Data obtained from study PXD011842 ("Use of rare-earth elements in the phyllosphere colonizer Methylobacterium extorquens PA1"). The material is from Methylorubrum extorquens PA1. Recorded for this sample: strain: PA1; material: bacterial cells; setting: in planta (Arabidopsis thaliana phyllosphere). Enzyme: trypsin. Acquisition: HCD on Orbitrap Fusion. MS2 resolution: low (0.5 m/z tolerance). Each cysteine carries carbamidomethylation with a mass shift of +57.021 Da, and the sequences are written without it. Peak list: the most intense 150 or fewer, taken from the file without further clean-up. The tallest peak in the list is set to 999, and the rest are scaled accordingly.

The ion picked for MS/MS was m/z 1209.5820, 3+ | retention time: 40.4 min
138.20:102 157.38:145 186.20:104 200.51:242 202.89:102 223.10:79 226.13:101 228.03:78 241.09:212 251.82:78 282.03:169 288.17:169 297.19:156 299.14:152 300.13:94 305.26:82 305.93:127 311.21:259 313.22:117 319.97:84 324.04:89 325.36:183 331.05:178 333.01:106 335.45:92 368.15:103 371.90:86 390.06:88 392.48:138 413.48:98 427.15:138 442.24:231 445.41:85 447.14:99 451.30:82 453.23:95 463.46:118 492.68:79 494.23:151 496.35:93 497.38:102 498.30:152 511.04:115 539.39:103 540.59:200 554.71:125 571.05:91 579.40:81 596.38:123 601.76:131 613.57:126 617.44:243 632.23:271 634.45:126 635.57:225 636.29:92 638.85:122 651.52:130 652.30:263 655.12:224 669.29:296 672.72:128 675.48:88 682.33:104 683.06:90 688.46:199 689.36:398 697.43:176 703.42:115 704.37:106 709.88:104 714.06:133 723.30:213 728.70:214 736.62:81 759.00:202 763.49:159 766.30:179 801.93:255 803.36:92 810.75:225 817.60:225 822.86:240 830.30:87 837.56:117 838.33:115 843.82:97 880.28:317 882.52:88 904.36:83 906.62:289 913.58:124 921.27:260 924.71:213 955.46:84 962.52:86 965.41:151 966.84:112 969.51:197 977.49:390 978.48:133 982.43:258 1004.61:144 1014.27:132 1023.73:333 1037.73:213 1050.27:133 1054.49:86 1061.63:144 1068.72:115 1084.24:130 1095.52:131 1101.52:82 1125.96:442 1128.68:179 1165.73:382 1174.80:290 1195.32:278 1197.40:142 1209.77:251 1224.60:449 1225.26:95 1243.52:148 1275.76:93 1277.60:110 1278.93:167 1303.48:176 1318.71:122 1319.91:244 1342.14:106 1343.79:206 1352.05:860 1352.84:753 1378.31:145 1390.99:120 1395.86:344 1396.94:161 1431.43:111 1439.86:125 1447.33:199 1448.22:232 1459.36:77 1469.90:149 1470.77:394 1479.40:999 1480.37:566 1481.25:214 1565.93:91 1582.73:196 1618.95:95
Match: NLAGGQQPASPGTVGAM[Oxidation]NNVGAGQGVGN[Deamidated]KPGSDQTSSAK (45%); or NLAGGQQPASPGTVGAM[Oxidation]N[Deamidated]NVGAGQGVGNKPGSDQTSSAK (10%); or NLAGGQQPASPGTVGAM[Oxidation]NN[Deamidated]VGAGQGVGNKPGSDQTSSAK (10%); or NLAGGQQPASPGTVGAM[Oxidation]NNVGAGQGVGNKPGSDQTSSAK as its M+1 isotope (5%)
Neutral mass: 3625.724 Da
Peak labels for the leading candidate: b2 at 228.03, b3 at 299.14, y3 at 305.26, b7-NH3 at 652.30, b7 at 669.29, b8 at 766.30, y9 at 880.28, b21^2 at 969.51, y10 at 977.49, y10 13C at 978.48, y22^2 at 1037.73, b25^2 at 1125.96, y26^2 at 1224.60, y13 at 1277.60, y28^2 at 1303.48, y29^2 at 1352.05, y30^2 at 1395.86, y31^2 at 1431.43, y32-H2O^2 at 1470.77, y32^2 at 1479.40